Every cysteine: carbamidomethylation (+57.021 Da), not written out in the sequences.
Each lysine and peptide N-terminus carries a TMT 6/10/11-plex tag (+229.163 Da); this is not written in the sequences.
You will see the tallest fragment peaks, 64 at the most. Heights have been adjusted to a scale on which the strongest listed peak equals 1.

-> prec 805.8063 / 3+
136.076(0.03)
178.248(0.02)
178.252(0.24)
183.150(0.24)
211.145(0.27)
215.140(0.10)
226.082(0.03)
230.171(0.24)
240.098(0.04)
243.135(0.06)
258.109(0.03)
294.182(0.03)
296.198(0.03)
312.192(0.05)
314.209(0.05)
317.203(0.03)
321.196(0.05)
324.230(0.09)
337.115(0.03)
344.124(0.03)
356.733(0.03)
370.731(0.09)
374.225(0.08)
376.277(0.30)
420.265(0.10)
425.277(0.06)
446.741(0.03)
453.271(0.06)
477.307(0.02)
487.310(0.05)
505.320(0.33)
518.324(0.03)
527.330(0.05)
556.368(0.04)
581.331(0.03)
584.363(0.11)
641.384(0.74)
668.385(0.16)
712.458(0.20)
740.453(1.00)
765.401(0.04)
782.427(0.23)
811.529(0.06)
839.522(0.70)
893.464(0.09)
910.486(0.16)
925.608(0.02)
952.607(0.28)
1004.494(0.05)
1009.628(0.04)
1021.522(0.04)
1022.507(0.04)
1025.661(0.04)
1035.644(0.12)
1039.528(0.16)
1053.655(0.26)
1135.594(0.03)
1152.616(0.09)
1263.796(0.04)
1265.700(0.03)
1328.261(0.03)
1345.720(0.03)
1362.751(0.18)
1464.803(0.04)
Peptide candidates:
* SGPIGVVITPLLEQNYEK - almost certain
Explained intensity: 89%
Backbone bonds with an ion: 16 of 17
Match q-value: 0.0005
Source protein: Iron-sulfur cluster binding protein (Dhaf_3260, B8G1M6)
Cleavage: one end was not made by the enzyme
Matched peaks: 136.08 [imm. Y] | 183.15 [int PI-28] | 211.15 [int PI] | 215.14 [int IT] | 230.17 [intact tag] | 240.10 [int EQ-18] | 243.14 [int LE] | 258.11 [int EQ] | 294.18 [int ITP-18] | 296.20 [int VIT-18] | 312.19 [int ITP] | 314.21 [int VIT] | 317.20 [b1] | 324.23 [int PLL] | 374.23 [b2] | 376.28 [y1] | 425.28 [int ITPL] | 446.74 [y5-18^2] | 453.27 [b3-18] | 487.31 [y2-18] | 505.32 [y2] | 556.37 [a4] | 581.33 [int PLLEQ] | 584.36 [b4] | 641.38 [b5] | 668.39 [y3] | 712.46 [a6] | 740.45 [b6] | 765.40 [y4-17] | 782.43 [y4] | 811.53 [a7] | 839.52 [b7] | 893.46 [y5-17] | 910.49 [y5] | 952.61 [b8] | 1021.52 [y6-18] | 1022.51 [y6-17] | 1025.66 [a9] | 1035.64 [b9-18] | 1039.53 [y6] | 1053.66 [b9] | 1135.59 [y7-17] | 1152.62 [y7] | 1263.80 [b11] | 1265.70 [y8] | 1345.72 [y9-17] | 1362.75 [y9]

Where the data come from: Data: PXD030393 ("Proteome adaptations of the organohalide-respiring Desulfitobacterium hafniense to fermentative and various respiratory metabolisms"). Biological source: Desulfitobacterium hafniense DCB-2. Sample details: strain: DCB-2; material: cells; extract: OFF-Gel peptide fraction; fraction: 03. The protease used was trypsin. How were the spectra acquired? On Orbitrap Fusion Lumos, using HCD.